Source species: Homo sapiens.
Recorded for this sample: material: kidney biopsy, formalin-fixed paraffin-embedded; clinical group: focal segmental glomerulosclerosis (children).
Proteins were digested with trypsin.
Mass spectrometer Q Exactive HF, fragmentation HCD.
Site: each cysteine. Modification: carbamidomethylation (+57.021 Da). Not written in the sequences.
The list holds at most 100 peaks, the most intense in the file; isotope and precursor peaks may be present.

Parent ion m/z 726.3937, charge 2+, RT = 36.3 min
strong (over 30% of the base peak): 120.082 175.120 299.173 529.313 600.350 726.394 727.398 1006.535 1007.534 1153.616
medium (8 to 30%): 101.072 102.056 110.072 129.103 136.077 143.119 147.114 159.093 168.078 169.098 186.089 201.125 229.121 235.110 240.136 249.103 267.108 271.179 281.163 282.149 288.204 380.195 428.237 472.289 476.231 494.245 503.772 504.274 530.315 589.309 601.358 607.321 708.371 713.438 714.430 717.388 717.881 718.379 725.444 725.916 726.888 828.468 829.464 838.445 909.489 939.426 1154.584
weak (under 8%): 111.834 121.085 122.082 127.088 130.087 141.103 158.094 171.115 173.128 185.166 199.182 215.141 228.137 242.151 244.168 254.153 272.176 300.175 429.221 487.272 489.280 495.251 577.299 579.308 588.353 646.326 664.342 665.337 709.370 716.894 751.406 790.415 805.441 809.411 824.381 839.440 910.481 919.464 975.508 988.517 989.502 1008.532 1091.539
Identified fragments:
y1 +R 175.120
y4 +QVS 489.280
y5 +V 588.353
y6 +Y 751.406
y7 +S 838.445
y8 +A 909.489
y9 +P 1006.535
y9(2+) 503.772
y10 +F 1153.616
y10(2+) 577.299
b2 +QG 186.089
b3 +I 299.173
b10 1091.539
y9-H2O 988.517
y9-NH3 989.502
b2-H2O 168.078
b3-H2O 281.163
b3-NH3 282.149
b4-H2O 428.237
b4-NH3 429.221
a1 101.072
a2 158.094
a3 271.179
precursor-H2O(2+) 717.388
precursor-NH3(2+) 717.881
precursor(2+) 726.394
internal-PA-CO 141.103
internal-GI-CO 143.119
internal-PA 169.098
internal-GI 171.115
internal-VQ 228.137
internal-PASYVQ 646.326
imm(F) 120.082
imm(Y) 136.077
imm(F) iso1 121.085
b3 iso1 300.175
y9(2+) iso1 504.274
precursor-NH3(2+) iso1 718.379
y9 iso1 1007.534
y9 iso2 1008.532
Top hit: QGIFPASYVQVSR
Certainty: very strong, 99%
Calculated monoisotopic mass: 1450.7569 Da; Precursor error: +11.0 ppm; Intensity explained: 50%; Bonds covered: 10 of 12; Measured neutral mass: 1450.773 Da; Stretches of unproven order: Q1-G2, V11-S12